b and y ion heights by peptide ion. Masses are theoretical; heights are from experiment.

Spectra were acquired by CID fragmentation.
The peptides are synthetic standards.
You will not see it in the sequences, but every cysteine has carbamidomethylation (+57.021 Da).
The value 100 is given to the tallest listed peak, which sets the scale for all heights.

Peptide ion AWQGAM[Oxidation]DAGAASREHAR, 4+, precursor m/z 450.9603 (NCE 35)
128.41 1 (y3+++)
171.42 1 (y4+++)
175.12 1 (y1)
223.46 1 (y5+++)
246.16 1 (y2)
252.47 1 (y6+++)
258.12 21 (b2)
276.15 2 (y7+++)
299.83 2 (y8+++)
318.83 2 (y9+++)
342.51 2 (y10+++)
378.20 3 (y6++)
380.86 3 (y11+++)
383.21 1 (y3)
386.18 8 (b3)
413.72 9 (y7++)
429.87 10 (y12+++)
443.20 2 (b4)
449.24 1 (y8++)
453.55 1 (y13+++)
472.55 42 (y14+++)
477.75 52 (y9++)
512.26 1 (y4)
513.27 7 (y10++)
514.24 5 (b5)
515.24 100 (y15+++)
519.23 1 (b15+++)
570.78 24 (y11++)
577.27 2 (y16+++)
644.30 5 (y12++)
645.29 1 (b13++)
661.28 1 (b6)
679.82 1 (y13++)
708.33 1 (y14++)
755.39 1 (y6)
772.36 1 (y15++)
776.30 6 (b7)
778.34 1 (b15++)
847.34 1 (b8)
865.39 1 (y16++)
904.36 1 (b9)
975.40 1 (b10)

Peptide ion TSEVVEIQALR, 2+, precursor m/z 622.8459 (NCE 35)
175.12 2 (y1)
189.09 3 (b2)
288.20 12 (y2)
318.13 15 (b3)
359.24 30 (y3)
365.22 1 (y6++)
414.75 1 (y7++)
417.20 35 (b4)
464.28 1 (y8++)
487.30 46 (y4)
516.27 34 (b5)
528.81 14 (y9++)
572.32 2 (y10++)
600.38 45 (y5)
645.31 18 (b6)
729.43 93 (y6)
758.39 28 (b7)
828.49 100 (y7)
886.45 18 (b8)
927.56 26 (y8)
957.49 16 (b9)
1056.60 10 (y9)
1070.57 46 (b10)
1143.64 1 (y10)

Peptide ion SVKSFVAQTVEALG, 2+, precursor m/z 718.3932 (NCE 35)
260.16 2 (y3)
315.20 3 (b3)
360.21 1 (b7++)
389.20 6 (y4)
402.23 2 (b4)
424.24 1 (b8++)
474.76 1 (b9++)
488.27 3 (y5)
524.30 3 (b10++)
549.30 6 (b5)
588.82 7 (b11++)
589.32 15 (y6)
624.34 62 (b12++)
625.34 33 (y12++)
648.37 39 (b6)
674.88 2 (y13++)
680.88 100 (b13++)
788.41 21 (y8)
847.47 30 (b8)
887.48 3 (y9)
948.51 7 (b9)
1034.55 1 (y10)
1047.58 21 (b10)
1121.58 4 (y11)
1176.63 13 (b11)
1247.66 19 (b12)
1249.68 3 (y12)

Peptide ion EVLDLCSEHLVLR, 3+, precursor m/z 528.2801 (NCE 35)
175.12 1 (y1)
229.12 9 (b2)
250.68 1 (y4++)
288.20 2 (y2)
319.21 4 (y5++)
342.20 2 (b3)
383.73 4 (y6++)
387.27 1 (y3)
427.25 44 (y7++)
457.23 1 (b4)
500.36 4 (y4)
507.26 100 (y8++)
563.81 77 (y9++)
570.31 1 (b5)
598.78 1 (b10++)
621.32 79 (y10++)
637.41 1 (y5)
648.32 1 (b11++)
677.86 49 (y11++)
704.86 1 (b12++)
727.40 1 (y12++)
730.34 1 (b6)
766.46 1 (y6)
817.38 1 (b7)

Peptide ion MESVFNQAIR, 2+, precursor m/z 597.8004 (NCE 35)
175.12 18 (y1)
261.09 38 (b2)
288.20 24 (y2)
301.17 2 (y5++)
348.12 18 (b3)
359.24 36 (y3)
374.71 6 (y6++)
424.24 7 (y7++)
447.19 13 (b4)
487.30 47 (y4)
532.28 11 (y9++)
601.34 2 (y5)
708.30 9 (b6)
748.41 100 (y6)
836.36 9 (b7)
847.48 25 (y7)
907.40 7 (b8)
934.51 95 (y8)
1020.48 16 (b9)
1063.55 7 (y9)

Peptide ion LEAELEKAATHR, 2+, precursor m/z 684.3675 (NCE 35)
243.13 9 (b2)
312.18 8 (y2)
314.17 10 (b3)
342.20 1 (y6++)
407.22 1 (b7++)
413.23 14 (y3)
442.74 1 (b8++)
443.21 10 (b4)
463.26 10 (y8++)
478.26 1 (b9++)
484.26 33 (y4)
527.79 11 (y9++)
555.30 56 (y5)
556.30 18 (b5)
563.30 100 (y10++)
597.31 3 (b11++)
627.83 13 (y11++)
685.34 1 (b6)
812.44 52 (y7)
813.44 13 (b7)
884.47 17 (b8)
925.52 32 (y8)
955.51 11 (b9)
1054.56 8 (y9)
1056.56 4 (b10)
1125.60 13 (y10)
1193.62 18 (b11)
1254.64 1 (y11)

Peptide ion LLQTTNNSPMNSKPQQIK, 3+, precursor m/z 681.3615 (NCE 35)
227.18 8 (b2)
260.20 1 (y2)
307.19 1 (y5++)
355.23 8 (b3)
371.23 2 (y6++)
388.26 1 (y3)
414.75 1 (y7++)
456.28 4 (b4)
471.77 2 (y8++)
516.31 1 (y4)
537.29 1 (y9++)
557.33 4 (b5)
585.82 20 (y10++)
613.37 8 (y5)
629.33 21 (y11++)
671.37 3 (b6)
686.36 2 (y12++)
715.36 1 (b13++)
741.46 1 (y6)
743.38 37 (y13++)
785.42 5 (b7)
793.90 41 (y14++)
828.49 2 (y7)
844.43 100 (y15++)
872.45 2 (b8)
891.94 12 (b16++)
908.45 94 (y16++)
942.54 1 (y8)
948.49 1 (b17++)
965.00 4 (y17++)
1073.58 1 (y9)
1100.54 1 (b10)
1170.63 1 (y10)
1214.58 1 (b11)
1257.66 1 (y11)
1301.62 1 (b12)
1429.71 1 (b13)
1526.76 1 (b14)